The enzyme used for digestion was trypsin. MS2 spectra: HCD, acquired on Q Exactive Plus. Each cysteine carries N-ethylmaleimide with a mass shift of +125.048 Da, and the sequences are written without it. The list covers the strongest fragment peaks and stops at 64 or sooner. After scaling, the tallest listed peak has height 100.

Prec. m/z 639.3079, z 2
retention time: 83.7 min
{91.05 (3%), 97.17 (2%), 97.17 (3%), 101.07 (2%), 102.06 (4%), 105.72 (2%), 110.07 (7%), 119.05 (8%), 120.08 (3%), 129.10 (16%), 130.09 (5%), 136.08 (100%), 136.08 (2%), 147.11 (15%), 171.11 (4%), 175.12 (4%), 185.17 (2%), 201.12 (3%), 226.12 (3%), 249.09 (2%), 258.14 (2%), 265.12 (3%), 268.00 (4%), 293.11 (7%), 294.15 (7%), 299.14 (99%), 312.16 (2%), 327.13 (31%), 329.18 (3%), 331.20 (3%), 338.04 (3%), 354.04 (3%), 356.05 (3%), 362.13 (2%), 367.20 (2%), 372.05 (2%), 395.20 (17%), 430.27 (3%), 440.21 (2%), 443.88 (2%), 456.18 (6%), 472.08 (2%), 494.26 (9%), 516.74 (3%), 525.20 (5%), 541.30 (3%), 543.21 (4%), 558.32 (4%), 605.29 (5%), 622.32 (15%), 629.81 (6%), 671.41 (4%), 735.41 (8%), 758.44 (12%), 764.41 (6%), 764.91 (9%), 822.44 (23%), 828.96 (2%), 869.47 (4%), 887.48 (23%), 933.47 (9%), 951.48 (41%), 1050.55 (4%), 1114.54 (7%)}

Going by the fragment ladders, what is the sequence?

The precursor ion (m/z 639.3079, charge 2+) has a neutral mass of 1276.601 Da.

y ladder, starting at 19.018 for water plus a proton, read from the C-terminus:
y1 147.11: +128.09 = K
y2 294.15: +147.04 = M(+15.99)
y3 395.20: +101.05 = T
y4 494.26: +99.06 = V
y5 622.32: +128.06 = Q
y6 735.41: +113.09 = L/I
y7 822.44: +87.03 = S
y8 951.48: +129.04 = E
y9 1114.54: +163.06 = Y
MH+ exceeds the last y ion by 163.07, corresponding to Y

b fragments, read from the N-terminus, starting with one proton (1.007):
b2 327.13: +326.12 = tentatively Y + Y
b3 456.18: +129.05 = E
b4 543.21: +87.03 = S

Match: YYESIQVTM[+15.9949]K, calculated mass 1276.601 Da. Caveat: nothing in these steps tells L from I.

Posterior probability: 0.99
Explained peaks:
101.07 → Q immonium
102.06 → E immonium
129.10 → y1-H2O+
130.09 → y1-NH3+
136.08 → Y immonium
147.11 → y1+
201.12 → SI internal
249.09 → TM[+15.9949] internal
265.12 → YE-CO internal
293.11 → YE internal
294.15 → y2+
299.14 → a2+
327.13 → b2+
329.18 → SIQ internal
331.20 → y3-CH4SO+
395.20 → y3+
430.27 → y4-CH4SO+
456.18 → b3+
494.26 → y4+
525.20 → b4-H2O+
543.21 → b4+
558.32 → y5-CH4SO+
605.29 → y5-NH3+
622.32 → y5+
671.41 → y6-CH4SO+
735.41 → y6+
758.44 → y7-CH4SO+
822.44 → y7+
887.48 → y8-CH4SO+
933.47 → y8-H2O+
951.48 → y8+
1050.55 → y9-CH4SO+
1114.54 → y9+